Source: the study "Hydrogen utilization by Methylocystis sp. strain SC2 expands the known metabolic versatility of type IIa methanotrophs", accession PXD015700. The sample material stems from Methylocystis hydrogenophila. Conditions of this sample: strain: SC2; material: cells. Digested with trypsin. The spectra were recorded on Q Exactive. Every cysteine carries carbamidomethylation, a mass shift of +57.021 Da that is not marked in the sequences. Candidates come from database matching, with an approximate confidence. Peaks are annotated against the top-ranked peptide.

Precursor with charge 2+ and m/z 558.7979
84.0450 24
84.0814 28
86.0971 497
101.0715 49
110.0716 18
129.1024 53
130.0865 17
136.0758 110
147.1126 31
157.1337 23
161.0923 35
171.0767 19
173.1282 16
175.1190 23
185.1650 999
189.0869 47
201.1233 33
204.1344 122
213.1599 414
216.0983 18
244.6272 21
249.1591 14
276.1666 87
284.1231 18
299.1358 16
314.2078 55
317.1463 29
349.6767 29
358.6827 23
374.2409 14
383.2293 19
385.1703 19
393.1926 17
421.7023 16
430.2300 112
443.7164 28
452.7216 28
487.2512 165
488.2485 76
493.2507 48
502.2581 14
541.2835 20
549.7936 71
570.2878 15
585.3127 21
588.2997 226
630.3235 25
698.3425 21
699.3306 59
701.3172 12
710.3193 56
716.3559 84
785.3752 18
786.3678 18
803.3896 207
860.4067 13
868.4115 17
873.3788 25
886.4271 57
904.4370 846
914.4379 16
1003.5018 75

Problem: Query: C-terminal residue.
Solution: The residue is lysine (K).

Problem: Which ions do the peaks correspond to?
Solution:
m/z 147.11: y1
m/z 204.13: y2
m/z 430.23: y4
m/z 487.25: y5
m/z 588.30: y6
m/z 716.36: y7
m/z 358.68: y7²⁺
m/z 803.39: y8
m/z 904.44: y9
m/z 452.72: y9²⁺
m/z 1003.50: y10
m/z 502.26: y10²⁺
m/z 213.16: b2
m/z 314.21: b3
m/z 129.10: y1-H2O
m/z 130.09: y1-NH3
m/z 570.29: y6-H2O
m/z 698.34: y7-H2O
m/z 699.33: y7-NH3
m/z 349.68: y7-H2O²⁺
m/z 785.38: y8-H2O
m/z 786.37: y8-NH3
m/z 393.19: y8-H2O²⁺
m/z 886.43: y9-H2O
m/z 443.72: y9-H2O²⁺
m/z 493.25: y10-H2O²⁺
m/z 383.23: b4-H2O
m/z 185.17: a2
m/z 549.79: prec-H2O²⁺
m/z 161.09: int. TS-CO
m/z 171.08: int. TS-H2O
m/z 173.13: int. VT-CO
m/z 189.09: int. TS
m/z 201.12: int. VT
m/z 216.10: int. SQ
m/z 284.12: int. GPE
m/z 299.14: int. TSQ-H2O
m/z 317.15: int. TSQ
m/z 385.17: int. TGPE
m/z 84.05: imm. E-H2O
m/z 84.08: imm. K-NH3
m/z 86.10: imm. L/I
m/z 101.07: imm. Q

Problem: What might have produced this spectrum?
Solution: LVTSQTGPEGK - secure, 99%

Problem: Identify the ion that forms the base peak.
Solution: mz=185.1650; ion=a2; description=the first 2 residues (LV), charge 1+, minus CO

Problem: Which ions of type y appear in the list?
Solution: y1, y2, y4, y5, y6, y7, y8, y9 and y10.

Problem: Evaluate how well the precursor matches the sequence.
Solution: The calculated m/z equals 558.7984; accordingly, the error equals -0.9 ppm.

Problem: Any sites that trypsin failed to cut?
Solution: None.